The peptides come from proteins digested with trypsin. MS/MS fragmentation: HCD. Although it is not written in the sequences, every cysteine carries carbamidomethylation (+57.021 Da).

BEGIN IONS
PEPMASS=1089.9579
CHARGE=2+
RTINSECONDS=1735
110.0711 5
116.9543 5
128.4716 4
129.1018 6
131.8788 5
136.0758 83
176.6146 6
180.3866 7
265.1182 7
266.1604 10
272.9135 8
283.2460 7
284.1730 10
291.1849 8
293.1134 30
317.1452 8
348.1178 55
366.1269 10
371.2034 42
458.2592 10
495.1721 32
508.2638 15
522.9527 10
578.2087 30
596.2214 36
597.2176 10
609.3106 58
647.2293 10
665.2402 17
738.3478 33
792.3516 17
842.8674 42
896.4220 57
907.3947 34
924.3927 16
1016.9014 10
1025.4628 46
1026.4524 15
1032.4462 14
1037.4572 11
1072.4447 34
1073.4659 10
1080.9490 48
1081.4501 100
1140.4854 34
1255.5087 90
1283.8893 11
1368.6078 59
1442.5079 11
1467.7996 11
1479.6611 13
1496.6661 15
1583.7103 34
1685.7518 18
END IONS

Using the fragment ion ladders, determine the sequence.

The precursor has m/z 1089.9579 and charge 2+, which gives a neutral mass of 2177.901 Da.

y series, C-terminal end first, starting from the mass of water plus a proton (19.018):
y2 284.1730: +265.1552 = tentatively H + K, order unknown
y3 371.2034: +87.0304 = S
y4 508.2638: +137.0604 = H
y5 609.3106: +101.0468 = T
y6 738.3478: +129.0372 = E
y8 896.4220: +158.0742 = tentatively A + S, or G + T, order unknown
y9 1025.4628: +129.0408 = a gap consistent with E
y10 1140.4854: +115.0226 = D
y11 1255.5087: +115.0233 = D
y12 1368.6078: +113.0991 = L/I
y13 1496.6661: +128.0583 = Q
y14 1583.7103: +87.0442 = S
Last y -> MH+ (whole peptide): 595.20 = an unread stretch

b ladder as read from the N-terminus, with a proton (1.007) as the base:
b? 366.1269: +365.1196 = an unread stretch
b? 495.1721: +129.0452 = E
b? 596.2214: +101.0493 = T
b? 924.3927: +328.1713 = an unread stretch

What the steps support is [365.1196]ETSQLDD[129.0408][158.0742]ETHS[265.1552]; they leave the rest open. Read L as L or I.

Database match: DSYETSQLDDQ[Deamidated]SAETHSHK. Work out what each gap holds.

DSY accounts for the 365.1196 gap (calc. 365.122).
Q[Deamidated] accounts for the 129.0408 gap (calc. 129.043).
SA accounts for the 158.0742 gap (calc. 158.069).
HK accounts for the 265.1552 gap (calc. 265.154).
Total: 2177.899 Da calculated, 2177.901 Da from the precursor.

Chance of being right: 0.99
Matched peaks: 110.0711 -> imm H, 129.1018 -> y1-H2O+, 136.0758 -> imm Y, 265.1182 -> internal YE-CO, 266.1604 -> y2-H2O+, 284.1730 -> y2+, 293.1134 -> internal YE, 317.1452 -> internal TSQ, 348.1178 -> b3-H2O+, 366.1269 -> b3+, 371.2034 -> y3+, 495.1721 -> b4+, 508.2638 -> y4+, 578.2087 -> b5-H2O+, 596.2214 -> b5+, 609.3106 -> y5+, 665.2402 -> b6-H2O+, 738.3478 -> y6+, 792.3516 -> y14++, 842.8674 -> y15++, 896.4220 -> y8+, 907.3947 -> y16++, 924.3927 -> b8+, 1016.9014 -> b18++, 1025.4628 -> y9+, 1032.4462 -> y18++, 1080.9490 -> parent-H2O++, 1081.4501 -> parent-NH3++, 1140.4854 -> y10+, 1255.5087 -> y11+, 1368.6078 -> y12+, 1496.6661 -> y13+, 1583.7103 -> y14+